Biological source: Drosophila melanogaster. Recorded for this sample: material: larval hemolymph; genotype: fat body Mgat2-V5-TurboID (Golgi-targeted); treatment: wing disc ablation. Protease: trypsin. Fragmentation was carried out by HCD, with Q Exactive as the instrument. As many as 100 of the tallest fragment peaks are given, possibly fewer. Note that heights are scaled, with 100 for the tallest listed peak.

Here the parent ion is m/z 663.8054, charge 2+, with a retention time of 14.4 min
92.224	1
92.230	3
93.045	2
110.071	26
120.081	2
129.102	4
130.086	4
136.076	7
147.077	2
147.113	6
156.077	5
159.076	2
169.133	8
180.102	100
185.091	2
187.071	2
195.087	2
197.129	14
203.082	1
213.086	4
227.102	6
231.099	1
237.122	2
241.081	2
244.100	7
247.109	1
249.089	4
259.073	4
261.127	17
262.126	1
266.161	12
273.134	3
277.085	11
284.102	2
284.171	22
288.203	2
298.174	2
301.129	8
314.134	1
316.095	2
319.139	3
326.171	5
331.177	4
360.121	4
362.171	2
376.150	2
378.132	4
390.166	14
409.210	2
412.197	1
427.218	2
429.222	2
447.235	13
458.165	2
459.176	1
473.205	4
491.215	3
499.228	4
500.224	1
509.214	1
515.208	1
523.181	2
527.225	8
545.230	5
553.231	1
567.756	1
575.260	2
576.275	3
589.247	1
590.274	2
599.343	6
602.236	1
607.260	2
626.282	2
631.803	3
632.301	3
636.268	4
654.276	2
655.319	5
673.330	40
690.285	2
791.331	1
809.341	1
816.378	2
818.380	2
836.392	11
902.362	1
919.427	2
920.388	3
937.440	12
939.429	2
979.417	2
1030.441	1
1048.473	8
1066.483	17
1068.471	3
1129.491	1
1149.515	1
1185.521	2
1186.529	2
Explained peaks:
y1: 147.113
y2: 284.171
y3: 447.235
y4: 576.275
y5: 673.330
y6: 836.392
y7: 937.440
y8: 1066.483
y9²⁺: 607.260
b2: 261.127
b3: 390.166
b4: 491.215
b5: 654.276
y1-H2O: 129.102
y1-NH3: 130.086
y2-H2O: 266.161
y3-H2O: 429.222
y5-H2O: 655.319
y6-H2O: 818.380
y7-H2O: 919.427
y8-H2O: 1048.473
y9-CH4SO: 1149.515
y9-CH4SO²⁺: 575.260
b2-CH4SO: 197.129
b3-CH4SO: 326.171
b4-CH4SO: 427.218
b4-H2O: 473.205
b5-H2O: 636.268
b7-CH4SO: 816.378
a3: 362.171
a5: 626.282
precursor-CH4SO²⁺: 631.803
int. ET-H2O: 213.086
int. PE: 227.102
int. ET: 231.099
int. M[Oxidation]E-CO: 249.089
int. M[Oxidation]E-H2O: 259.073
int. YH-CO: 273.134
int. M[Oxidation]E: 277.085
int. YH: 301.129
int. M[Oxidation]ET-H2O: 360.121
int. M[Oxidation]ET: 378.132
int. PEYH: 527.225
int. YPEY: 553.231
imm H: 110.071
imm Y: 136.076
precursor-CH4SO²⁺ isotope: 632.301
Likeliest peptide: LM[Oxidation]ETYPEYHK (prob. 0.99)
Modifications: oxidation on M2; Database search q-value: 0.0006; From protein: Larval serum protein 2 (Lsp2, Q24388); Protein positions: 423-432; Taxon: Drosophila melanogaster; Measured neutral mass: 1325.596 Da; Specificity: one end was not made by the enzyme; Residues whose order the peaks leave open: none